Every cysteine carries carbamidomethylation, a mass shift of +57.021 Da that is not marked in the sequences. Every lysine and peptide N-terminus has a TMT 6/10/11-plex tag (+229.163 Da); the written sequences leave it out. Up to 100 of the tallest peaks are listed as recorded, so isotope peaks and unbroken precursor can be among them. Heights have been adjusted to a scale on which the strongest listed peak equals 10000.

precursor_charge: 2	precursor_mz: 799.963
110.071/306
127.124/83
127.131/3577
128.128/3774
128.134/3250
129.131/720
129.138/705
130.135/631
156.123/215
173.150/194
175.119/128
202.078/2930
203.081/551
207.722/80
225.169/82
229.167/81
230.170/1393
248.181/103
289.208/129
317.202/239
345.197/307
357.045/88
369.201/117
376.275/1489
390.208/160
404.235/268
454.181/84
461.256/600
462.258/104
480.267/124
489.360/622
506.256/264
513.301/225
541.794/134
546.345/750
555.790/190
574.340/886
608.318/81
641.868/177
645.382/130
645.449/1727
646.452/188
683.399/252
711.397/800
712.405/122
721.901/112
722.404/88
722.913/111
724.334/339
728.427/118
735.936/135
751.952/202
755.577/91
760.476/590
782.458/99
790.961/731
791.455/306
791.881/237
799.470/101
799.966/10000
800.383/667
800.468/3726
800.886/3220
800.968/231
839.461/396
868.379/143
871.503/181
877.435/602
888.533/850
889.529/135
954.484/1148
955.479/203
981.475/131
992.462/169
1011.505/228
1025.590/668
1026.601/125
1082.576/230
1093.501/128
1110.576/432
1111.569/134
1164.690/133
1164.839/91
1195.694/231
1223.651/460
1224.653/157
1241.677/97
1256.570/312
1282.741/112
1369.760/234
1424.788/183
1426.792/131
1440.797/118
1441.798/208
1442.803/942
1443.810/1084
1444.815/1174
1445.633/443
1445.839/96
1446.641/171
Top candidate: SSGIHQDGVIK
Probability: 0.99
Molecular formula: C64[13C]8H121N17[15N]2O21; Calculated monoisotopic mass: 1597.9194 Da; Bonds covered: 10 of 10; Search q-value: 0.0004; Order not fixed by the main ion series: none
Assigned peaks: 799.97 (precursor^2+); 128.13 (reporter); 800.47 (precursor^2+ M+1); 127.13 (reporter); 128.13 (reporter); 645.45 (y4); 376.28 (y1); 230.17 (tag ion); 954.48 (b7); 574.34 (b4); 888.53 (y6); 711.40 (b5); 546.35 (a4); 790.96 (precursor-H2O^2+); 129.13 (reporter); 129.14 (reporter); 1025.59 (y7); 130.14 (reporter); 489.36 (y2); 461.26 (b3); 760.48 (y5); 1223.65 (b10); 1110.58 (b9); 839.46 (b6); 110.07 (imm. H); 404.24 (b2); 506.26 (b8^2+); 683.40 (a5); 317.20 (b1); 800.97 (precursor^2+ M+2); 1195.69 (y9); 1082.58 (a9); 1011.51 (b8); 513.30 (y7^2+); 955.48 (b7 M+1); 555.79 (b9^2+); 646.45 (y4 M+1); 871.50 (y6-NH3); 641.87 (y10^2+); 1224.65 (b10 M+1); 889.53 (y6 M+1); 289.21 (a1); 1026.60 (y7 M+1); 712.41 (b5 M+1); 1282.74 (y10); 462.26 (b3 M+1); 127.12 (reporter)

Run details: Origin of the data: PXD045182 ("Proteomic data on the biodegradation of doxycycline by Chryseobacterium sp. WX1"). Sampled organism(s): Chryseobacterium sp. P567. Conditions of this sample: strain: WX1; material: cells; time: 24 h; medium: doxycycline degradation medium. Enzymatic digestion was performed using trypsin. Fragmentation: HCD; instrument: Orbitrap Exploris 480.